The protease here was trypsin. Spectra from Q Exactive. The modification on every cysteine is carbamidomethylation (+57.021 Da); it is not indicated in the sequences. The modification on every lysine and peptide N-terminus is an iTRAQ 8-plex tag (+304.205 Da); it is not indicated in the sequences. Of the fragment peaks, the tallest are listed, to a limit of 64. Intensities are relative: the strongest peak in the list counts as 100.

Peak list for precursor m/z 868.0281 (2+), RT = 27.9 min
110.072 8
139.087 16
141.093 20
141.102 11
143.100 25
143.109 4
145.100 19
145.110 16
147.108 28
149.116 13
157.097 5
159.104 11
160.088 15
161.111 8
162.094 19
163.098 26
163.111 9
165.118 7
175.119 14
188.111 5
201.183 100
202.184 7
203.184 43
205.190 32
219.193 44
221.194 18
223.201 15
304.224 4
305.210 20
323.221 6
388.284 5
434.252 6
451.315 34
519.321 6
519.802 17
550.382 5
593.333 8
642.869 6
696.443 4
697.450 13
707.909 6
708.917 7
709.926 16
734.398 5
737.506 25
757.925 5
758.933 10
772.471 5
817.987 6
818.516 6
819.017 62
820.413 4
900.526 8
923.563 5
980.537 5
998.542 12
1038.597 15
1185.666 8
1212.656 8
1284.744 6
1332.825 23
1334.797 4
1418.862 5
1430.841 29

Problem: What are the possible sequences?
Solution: KGEDFVK (prob. 95%)

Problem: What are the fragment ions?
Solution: 305.210 is intact tag | 451.315 is y1+ | 519.802 is b4++ | 550.382 is y2+ | 593.333 is b5++ | 642.869 is b6++ | 697.450 is y3+ | 737.506 is b1+ | 923.563 is b3+ | 980.537 is y6-H2O+ | 998.542 is y6+ | 1038.597 is b4+ | 1185.666 is b5+

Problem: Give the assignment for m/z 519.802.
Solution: The signal at m/z 519.802 is annotated b4++: the first 4 residues (KGED), charge 2+.

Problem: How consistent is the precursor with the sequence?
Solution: The deviation from the calculated m/z of 868.0295 is -1.6 ppm.

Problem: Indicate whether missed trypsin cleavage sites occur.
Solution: 1 altogether: after K1.

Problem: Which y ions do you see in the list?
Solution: y1, y2, y3 and y6.